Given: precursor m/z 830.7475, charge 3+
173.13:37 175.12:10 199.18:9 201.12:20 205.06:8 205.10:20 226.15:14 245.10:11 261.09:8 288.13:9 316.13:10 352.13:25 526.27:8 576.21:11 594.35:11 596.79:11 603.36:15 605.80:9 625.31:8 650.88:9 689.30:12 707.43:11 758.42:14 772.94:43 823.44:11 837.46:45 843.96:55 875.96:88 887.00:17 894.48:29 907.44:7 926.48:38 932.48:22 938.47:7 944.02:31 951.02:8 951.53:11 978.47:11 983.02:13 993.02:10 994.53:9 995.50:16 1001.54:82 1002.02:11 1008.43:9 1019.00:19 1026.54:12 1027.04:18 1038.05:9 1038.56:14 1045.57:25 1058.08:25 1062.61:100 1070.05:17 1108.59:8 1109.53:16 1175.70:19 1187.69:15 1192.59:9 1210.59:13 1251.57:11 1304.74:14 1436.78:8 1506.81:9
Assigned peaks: y1 = 175.12, y4 = 526.27, y7 = 837.46, y9 = 1062.61, y10 = 1175.70, y11 = 1304.74, y13 = 1506.81, y15(2+) = 875.96, y16(2+) = 926.48, y17(2+) = 983.02, y18(2+) = 1026.54, y19(2+) = 1070.05, b2 = 205.10, b3 = 352.13, y15-64(2+) = 843.96, y16-64(2+) = 894.48, y17-64(2+) = 951.02, y18-64(2+) = 994.53, b3-64 = 288.13, int. PM(ox)A = 316.13, int. PM(ox)AME = 576.21, int. PM(ox)AMEL = 689.30, y18(2+) iso1 = 1027.04
Best hit: FGM(ox)SSLTPM(ox)AMELPKPTIFFGR
Probability correct: 85%
Next best: FGM(ox)SSLTPMAM(ox)ELPKPTIFFGR (confidence 15%)
These differ only in where the modification sits.
PTMs: oxidation on M3 and oxidation on M9 | Chemical formula: C113H176N26O31S3 | Calculated monoisotopic mass: 2489.2157 Da | Mass error: +2.0 ppm | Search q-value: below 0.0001 | From protein: ATP-dependent zinc metalloprotease FtsH (ftsH, D1J722) | Residues: 548-569 | Precursor neutral mass: 2489.221 Da | Stretches of unproven order: F1-G2, P8-M9, A10-M11, P14-K15, P16-I18, F19-G21

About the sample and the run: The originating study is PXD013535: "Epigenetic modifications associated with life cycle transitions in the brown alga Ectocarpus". The sample was taken from Ectocarpus siliculosus. Recorded for this sample: strain: Ec32; material: histones from isolated nuclei; extract: acid-extracted histones, SDS-PAGE gel band, protease digest. Proteins were proteolysed with trypsin. Spectra from Q Exactive HF-X, fragmentation method HCD.